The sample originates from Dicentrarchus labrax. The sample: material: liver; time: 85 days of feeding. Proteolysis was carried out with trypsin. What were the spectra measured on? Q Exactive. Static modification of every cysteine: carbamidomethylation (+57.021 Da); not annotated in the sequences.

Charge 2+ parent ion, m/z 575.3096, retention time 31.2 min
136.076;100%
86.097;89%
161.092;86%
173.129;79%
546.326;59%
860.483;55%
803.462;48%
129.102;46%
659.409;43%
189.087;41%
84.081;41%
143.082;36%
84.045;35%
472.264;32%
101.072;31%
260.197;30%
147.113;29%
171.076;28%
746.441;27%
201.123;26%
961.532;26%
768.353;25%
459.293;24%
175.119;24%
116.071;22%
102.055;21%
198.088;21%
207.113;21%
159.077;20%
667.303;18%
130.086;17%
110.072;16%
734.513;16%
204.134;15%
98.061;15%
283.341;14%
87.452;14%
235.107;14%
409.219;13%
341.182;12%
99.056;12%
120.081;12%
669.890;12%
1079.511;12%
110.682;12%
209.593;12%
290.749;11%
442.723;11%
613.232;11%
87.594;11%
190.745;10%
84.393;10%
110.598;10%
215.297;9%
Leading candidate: TSTGGSLSAQLK, 99%
PTMs: none
Molecular formula: C47H84N14O19
Theoretical neutral mass: 1148.6037 Da
Precursor error: +0.8 ppm
Matched intensity: 61%
Measured neutral mass: 1148.605 Da
Order taken from the database: T1-S2, A9-Q10
Peak assignments: 86.097: imm. L/I; 161.092: a2; 173.129: internal SL-CO; 546.326: y5; 860.483: y9; 803.462: y8; 129.102: y1-H2O; 659.409: y6; 189.087: b2; 84.081: imm. K-NH3; 84.045: imm. Q-NH3; 472.264: y10-H2O++; 101.072: imm. Q; 260.197: y2; 147.113: y1; 171.076: b2-H2O; 746.441: y7; 201.123: internal SL; 961.532: y10; 459.293: y4; 159.077: internal TG; 130.086: y1-NH3